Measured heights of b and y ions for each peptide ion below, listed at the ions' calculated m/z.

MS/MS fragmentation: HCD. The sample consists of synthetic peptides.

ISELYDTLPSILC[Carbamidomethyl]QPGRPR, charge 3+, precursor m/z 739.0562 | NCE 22
201.123	21	b2
272.172	1	y2
291.677	1	y5++
330.166	40	b3
443.250	24	b4
492.264	1	y8++
548.806	1	y9++
592.322	1	y10++
606.313	8	b5
640.848	48	y11++
697.390	13	y12++
721.340	4	b6
747.914	26	y13++
805.428	67	y14++
822.388	2	b7
886.959	100	y15++
935.472	2	b8
943.501	33	y16++
1008.023	25	y17++
1051.539	24	y18++

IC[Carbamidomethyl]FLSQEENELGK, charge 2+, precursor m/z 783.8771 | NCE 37
147.113	7	y1
204.134	30	y2
274.122	100	b2
317.218	23	y3
421.190	38	b3
446.261	12	y4
560.304	19	y5
689.346	15	y6
818.389	15	y7
878.408	1	b7
946.448	6	y8
1033.480	32	y9
1146.564	12	y10
1293.632	9	y11
1453.663	1	y12

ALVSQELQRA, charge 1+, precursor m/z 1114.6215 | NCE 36
185.128	28	b2
246.156	6	y2
284.197	15	b3
371.229	7	b4
374.215	5	y3
487.299	19	y4
499.287	6	b5
628.330	16	b6
744.400	4	y6
1025.574	11	b9
1043.584	100	y9

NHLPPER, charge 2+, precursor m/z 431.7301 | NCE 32
175.119	14	y1
249.637	2	y4++
252.109	57	b2
365.193	14	b3
374.709	3	y6++
401.214	5	y3
498.267	100	y4
611.351	33	y5
748.410	1	y6

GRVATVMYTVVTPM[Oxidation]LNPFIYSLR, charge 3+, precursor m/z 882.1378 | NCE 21
375.235	7	y3
439.731	4	b8++
448.255	5	y7++
490.255	14	b9++
538.298	15	y4
539.789	13	b10++
584.352	5	b6
589.324	23	b11++
639.847	40	b12++
683.863	100	y11++
734.387	41	y12++
761.891	4	b14++
783.921	5	y13++
833.455	3	y14++
875.455	11	b16++
878.455	5	b8
895.504	28	y7
979.503	9	b9
1009.547	14	y8
1078.571	24	b10
1122.631	6	y9
1177.640	24	b11
1278.688	45	b12
1366.719	62	y11
1467.766	17	y12
1566.835	7	y13

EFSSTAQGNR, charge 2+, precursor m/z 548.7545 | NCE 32
175.119	7	y1
273.143	2	y5++
277.118	12	b2
289.162	4	y2
323.667	3	y6++
346.183	37	y3
364.150	2	b3
367.183	1	y7++
474.242	42	y4
545.279	60	y5
646.327	45	y6
733.359	45	y7
820.391	100	y8
967.459	2	y9

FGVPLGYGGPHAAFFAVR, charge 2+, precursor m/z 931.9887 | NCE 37
175.119	91	y1
205.097	29	b2
492.293	20	y4
536.788	18	y10++
565.299	34	y11++
639.361	20	y5
646.830	20	y12++
675.341	35	y13++
710.398	36	y6
780.410	50	y15++
781.436	72	y7
918.494	26	y8
1015.547	47	y9
1072.569	33	y10
1129.590	100	y11
1292.653	25	y12
1349.675	59	y13
1462.759	37	y14
1559.812	32	y15

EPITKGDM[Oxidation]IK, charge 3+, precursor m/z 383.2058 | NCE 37
147.113	46	y1
260.197	20	y2
313.679	16	b6++
340.187	1	b3
354.191	17	y6++
404.715	12	y7++
407.232	21	y3
441.234	1	b4
461.257	2	y8++
522.259	9	y4
579.281	100	y5
626.351	1	b6
707.376	16	y6
808.423	11	y7

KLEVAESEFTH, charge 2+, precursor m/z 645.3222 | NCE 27
156.077	100	y1
242.186	20	b2
257.124	38	y2
371.229	19	b3
404.193	16	y3
470.297	19	b4
517.264	2	b9++
533.235	7	y4
541.334	10	b5
567.787	2	b10++
581.275	1	y10++
620.267	26	y5
670.377	11	b6
749.310	23	y6
757.409	4	b7
820.347	54	y7
886.452	13	b8
919.416	35	y8
1033.520	14	b9
1048.458	60	y9
1134.568	32	b10
1161.542	35	y10

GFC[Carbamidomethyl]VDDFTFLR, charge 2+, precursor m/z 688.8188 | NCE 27
175.119	6	y1
205.097	9	b2
288.203	6	y2
365.128	41	b3
435.271	9	y3
464.196	3	b4
536.319	15	y4
579.223	2	b5
586.774	33	y9++
660.308	1	y10++
683.388	16	y5
694.250	1	b6
798.414	23	y6
841.319	1	b7
913.441	100	y7
942.366	1	b8
1012.510	60	y8
1172.541	25	y9

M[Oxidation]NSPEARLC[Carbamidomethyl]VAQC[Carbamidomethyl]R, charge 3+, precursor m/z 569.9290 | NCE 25
175.119	11	y1
262.086	25	b2
349.118	17	b3
534.245	7	y4
567.287	12	y9++
631.808	4	y10++
633.314	3	y5
680.335	100	y11++
723.851	48	y12++
780.872	14	y13++

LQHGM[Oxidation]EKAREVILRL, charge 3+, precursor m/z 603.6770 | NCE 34
132.102	85	y1
242.150	48	b2
379.209	31	b3
549.361	26	y9++
613.440	8	y5
613.883	17	y10++
687.400	18	y11++
715.911	86	y12++
784.440	100	y13++
839.464	16	b14++